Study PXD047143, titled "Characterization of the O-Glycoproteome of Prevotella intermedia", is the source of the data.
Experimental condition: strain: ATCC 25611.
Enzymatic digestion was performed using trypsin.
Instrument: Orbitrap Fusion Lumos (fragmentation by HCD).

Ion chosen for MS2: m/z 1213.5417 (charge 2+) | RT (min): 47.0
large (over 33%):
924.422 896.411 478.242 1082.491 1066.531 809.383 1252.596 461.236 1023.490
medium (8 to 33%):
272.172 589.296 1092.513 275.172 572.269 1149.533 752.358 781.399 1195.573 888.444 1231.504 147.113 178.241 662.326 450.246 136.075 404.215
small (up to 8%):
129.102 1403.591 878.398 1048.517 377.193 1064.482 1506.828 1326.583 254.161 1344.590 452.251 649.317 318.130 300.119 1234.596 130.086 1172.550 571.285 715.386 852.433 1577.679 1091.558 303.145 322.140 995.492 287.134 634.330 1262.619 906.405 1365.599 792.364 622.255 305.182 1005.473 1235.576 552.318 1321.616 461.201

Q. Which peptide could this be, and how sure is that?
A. TGYRPSFDVC[Trioxidation]GLWSGYQGEGAK
Chance of being right: 0.90
Next best: none close

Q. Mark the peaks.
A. 129.102 y1-H2O, 130.086 y1-NH3, 136.075 imm(Y), 147.113 y1, 254.161 int(RP), 275.172 y3, 322.140 b3, 377.193 int(GYR), 404.215 y4, 450.246 a4, 461.236 y5, 478.242 b4, 571.285 y6-H2O, 572.269 y6-NH3, 589.296 y6, 634.330 a6, 662.326 b6, 752.358 y7, 792.364 b7-NH3, 878.398 y9-H2O, 896.411 y9, 906.405 b8-H2O, 924.422 b8, 995.492 a9, 1005.473 b9-H2O, 1023.490 b9, 1064.482 y10-H2O, 1082.491 y10, 1195.573 y11, 1231.504 b11, 1234.596 y12-H2O, 1235.576 y12-NH3, 1252.596 y12, 1326.583 b12-H2O, 1344.590 b12, 1403.591 y13

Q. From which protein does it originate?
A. M20/M25/M40 family peptidase (PIOMA14_I_1925, A0A0T7AN73), residues 292 to 313; it is shared, with other genes numbering 6.

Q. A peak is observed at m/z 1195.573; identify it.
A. It is y11 at m/z 1195.573: the last 11 residues (LWSGYQGEGAK), charge 1+.

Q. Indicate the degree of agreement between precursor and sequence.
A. The m/z should be 1213.5395 in theory, so the error is +1.8 ppm.